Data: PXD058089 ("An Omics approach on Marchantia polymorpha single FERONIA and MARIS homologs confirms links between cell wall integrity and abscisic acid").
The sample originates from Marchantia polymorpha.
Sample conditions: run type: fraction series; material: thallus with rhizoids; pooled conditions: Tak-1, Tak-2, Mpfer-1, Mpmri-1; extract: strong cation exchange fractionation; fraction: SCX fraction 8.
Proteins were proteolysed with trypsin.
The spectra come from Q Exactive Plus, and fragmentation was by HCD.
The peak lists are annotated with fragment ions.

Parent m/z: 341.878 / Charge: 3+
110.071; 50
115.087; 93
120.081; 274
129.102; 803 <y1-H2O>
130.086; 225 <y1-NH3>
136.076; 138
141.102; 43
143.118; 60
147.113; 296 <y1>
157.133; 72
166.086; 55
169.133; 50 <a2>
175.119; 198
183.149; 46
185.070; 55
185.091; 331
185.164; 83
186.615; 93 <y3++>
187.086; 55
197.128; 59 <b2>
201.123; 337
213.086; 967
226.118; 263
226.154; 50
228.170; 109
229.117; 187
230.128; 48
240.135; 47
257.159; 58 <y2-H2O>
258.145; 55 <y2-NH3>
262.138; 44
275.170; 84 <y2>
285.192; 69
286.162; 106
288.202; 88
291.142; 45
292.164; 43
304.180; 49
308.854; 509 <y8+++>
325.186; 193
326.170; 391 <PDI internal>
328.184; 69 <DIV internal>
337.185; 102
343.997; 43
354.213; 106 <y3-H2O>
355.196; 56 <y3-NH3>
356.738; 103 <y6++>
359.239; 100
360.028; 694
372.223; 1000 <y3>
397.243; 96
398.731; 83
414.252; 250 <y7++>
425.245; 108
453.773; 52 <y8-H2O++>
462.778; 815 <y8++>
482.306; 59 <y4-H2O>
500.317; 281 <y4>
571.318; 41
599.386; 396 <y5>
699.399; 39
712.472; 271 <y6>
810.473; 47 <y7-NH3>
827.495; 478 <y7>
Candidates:
1) VPDIVKPQK 0.99
Modifications: none | Elemental formula: C47H82N12O13 | Calculated mass: 1022.6124 Da | Bonds covered: 8 of 8 | Neutral mass: 1022.612 Da | Residues the ladder does not order: none